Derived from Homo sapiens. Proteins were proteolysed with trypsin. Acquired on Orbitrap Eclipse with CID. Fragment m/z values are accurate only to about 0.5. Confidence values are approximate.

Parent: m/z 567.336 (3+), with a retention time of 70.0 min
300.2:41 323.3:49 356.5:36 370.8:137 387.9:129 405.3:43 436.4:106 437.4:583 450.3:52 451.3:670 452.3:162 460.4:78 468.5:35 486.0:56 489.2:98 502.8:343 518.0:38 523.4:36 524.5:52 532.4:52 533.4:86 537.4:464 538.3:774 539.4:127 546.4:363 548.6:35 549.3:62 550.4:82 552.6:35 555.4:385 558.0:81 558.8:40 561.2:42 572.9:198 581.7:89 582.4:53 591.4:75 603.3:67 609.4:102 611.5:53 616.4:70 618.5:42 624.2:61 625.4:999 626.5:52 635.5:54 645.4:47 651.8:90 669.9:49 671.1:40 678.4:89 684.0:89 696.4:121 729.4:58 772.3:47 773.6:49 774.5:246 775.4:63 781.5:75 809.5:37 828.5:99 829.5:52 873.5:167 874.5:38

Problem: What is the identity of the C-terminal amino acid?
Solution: That is lysine (K).

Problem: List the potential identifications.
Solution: (tmtpro)-NIIEVMSASK(tmtpro) (confident, 99%)

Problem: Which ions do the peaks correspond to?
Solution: 451.3 -> y1 +K(tmtpro); 538.3 -> y2 +S; 609.4 -> y3 +A; 696.4 -> y4 +S; 532.4 -> b2 +(tmtpro)-NI; 645.4 -> b3 +I; 774.5 -> b4 +E; 387.9 -> b4++; 873.5 -> b5 +V; 437.4 -> b5++; 502.8 -> b6++ +M; 546.4 -> b7++ +S; 581.7 -> b8++ +A; 625.4 -> b9++ +S; 591.4 -> y3-H2O; 678.4 -> y4-H2O; 537.4 -> b7-H2O++; 572.9 -> b8-H2O++; 452.3 -> y1 13C; 539.4 -> y2 13C; 775.4 -> b4 13C; 874.5 -> b5 13C

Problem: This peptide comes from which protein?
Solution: AP-3 complex subunit delta-1 (AP3D1, O14617), residues 78 to 87.

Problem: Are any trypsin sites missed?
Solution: Count: 0.

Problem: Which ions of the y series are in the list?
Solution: y1, y2, y3 and y4.

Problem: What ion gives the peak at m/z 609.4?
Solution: The peak at m/z 609.4 is the ion y3, which here means the last 3 residues (ASK), charge 1+.